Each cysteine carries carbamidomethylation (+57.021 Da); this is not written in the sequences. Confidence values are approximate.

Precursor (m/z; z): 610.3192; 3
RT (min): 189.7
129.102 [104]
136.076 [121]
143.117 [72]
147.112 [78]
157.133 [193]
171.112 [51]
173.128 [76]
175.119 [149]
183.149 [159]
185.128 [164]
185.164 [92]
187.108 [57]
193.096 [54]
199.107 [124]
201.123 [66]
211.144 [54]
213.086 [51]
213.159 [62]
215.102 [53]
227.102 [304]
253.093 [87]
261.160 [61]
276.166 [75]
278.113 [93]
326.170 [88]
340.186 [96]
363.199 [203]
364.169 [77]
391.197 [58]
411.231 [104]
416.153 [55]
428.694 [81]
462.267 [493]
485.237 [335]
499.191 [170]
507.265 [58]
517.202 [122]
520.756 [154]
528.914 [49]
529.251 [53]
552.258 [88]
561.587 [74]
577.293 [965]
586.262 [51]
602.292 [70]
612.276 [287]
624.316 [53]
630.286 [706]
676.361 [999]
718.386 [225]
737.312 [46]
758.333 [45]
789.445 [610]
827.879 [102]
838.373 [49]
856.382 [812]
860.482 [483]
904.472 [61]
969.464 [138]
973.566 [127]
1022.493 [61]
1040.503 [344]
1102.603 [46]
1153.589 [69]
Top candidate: HDYTIPELALVDVSTR
Assignment confidence: 99%
PTMs: none; Molecular formula: C81H129N21O27; Theoretical neutral mass: 1827.9367 Da; Precursor mass error: -0.5 ppm; Intensity explained: 83%; Cleavages seen: 14 of 15; Observed mass: 1827.936 Da; Stretches of unproven order: H1-D2
Annotated peaks:
136.08 → imm Y
157.13 → int(LA-CO)
175.12 → y1
183.15 → int(IP-CO)
185.13 → int(LA)
185.16 → int(LV-CO)
187.11 → int(VS)
199.11 → int(PE-CO)
211.14 → int(IP)
213.16 → int(LV)
215.10 → int(VD)
227.10 → int(PE)
253.09 → b2
276.17 → y2
340.19 → int(IPE)
363.20 → y3
416.15 → b3
428.69 → b7++
462.27 → y4
485.24 → b8++
499.19 → b4-H2O
517.20 → b4
520.76 → b9++
577.29 → y5
602.29 → a5
612.28 → b5-H2O
630.29 → b5
676.36 → y6
789.45 → y7
838.37 → b7-H2O
856.38 → b7
860.48 → y8
969.46 → b8
973.57 → y9
1022.49 → b9-H2O
1040.50 → b9
1102.60 → y10
1153.59 → b10

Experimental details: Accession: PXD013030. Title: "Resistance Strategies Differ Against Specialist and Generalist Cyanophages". Recorded for this sample: organism: Synechococcus; treatment: uninfected. The digestion used trypsin. The instrument in this experiment was Q Exactive; ions were fragmented by HCD.